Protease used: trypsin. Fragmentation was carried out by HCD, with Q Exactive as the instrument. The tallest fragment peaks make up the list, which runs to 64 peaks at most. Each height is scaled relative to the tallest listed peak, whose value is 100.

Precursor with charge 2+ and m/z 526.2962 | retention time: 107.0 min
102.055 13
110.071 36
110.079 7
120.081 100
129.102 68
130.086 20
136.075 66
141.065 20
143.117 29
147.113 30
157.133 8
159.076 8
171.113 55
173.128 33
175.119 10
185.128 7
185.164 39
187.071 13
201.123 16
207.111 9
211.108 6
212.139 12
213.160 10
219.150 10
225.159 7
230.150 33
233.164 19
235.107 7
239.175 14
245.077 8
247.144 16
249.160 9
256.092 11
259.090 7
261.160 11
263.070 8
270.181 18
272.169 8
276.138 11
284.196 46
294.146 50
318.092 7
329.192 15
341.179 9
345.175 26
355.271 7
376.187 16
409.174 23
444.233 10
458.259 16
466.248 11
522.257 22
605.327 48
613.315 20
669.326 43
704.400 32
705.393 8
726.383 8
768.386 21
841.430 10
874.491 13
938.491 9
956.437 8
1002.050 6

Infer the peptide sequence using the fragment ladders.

From precursor m/z 526.2962 and charge 2+, the neutral mass comes to 1050.578 Da.

Series: y; read from: C-terminus; start: water plus a proton (19.018):
y1 147.113: +128.095 = K
y2 294.146: +147.033 = M(+15.99)
y3 409.174: +115.028 = D
y4 522.257: +113.083 = L/I
y5 669.326: +147.069 = F
y6 768.386: +99.060 = V
y8 938.491: +170.105 = a gap (could be A + V, or G + L/I, in either order)
Gap between the last y ion and the whole peptide (MH+): 113.09 = L/I

b ladder from the N-terminus, baseline proton = 1.007:
b2 171.113: +170.106 = a gap (could be A + V, or G + L/I, in either order)
b3 284.196: +113.083 = L/I

Across the two ladders, b 171.113 to the complement of y 938.491: 57.01 = G

The peptide in the match is LGLVFLDM[+15.9949]K, at 1050.578 Da by calculation. The mass differences alone cannot distinguish L from I.

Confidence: very strong, 99%
Interpreted peaks:
120.081	imm F
129.102	y1-H2O
171.113	b2
294.146	y2
605.327	y5-CH4SO
284.196	b3
669.326	y5
230.150	y2-CH4SO
704.400	y6-CH4SO
147.113	y1
143.117	a2
345.175	y3-CH4SO
409.174	y3
522.257	y4
768.386	y6
130.086	y1-NH3
270.181	int(GLV)
458.259	y4-CH4SO
376.187	y6-NH3²⁺
276.138	y2-H2O
938.491	y8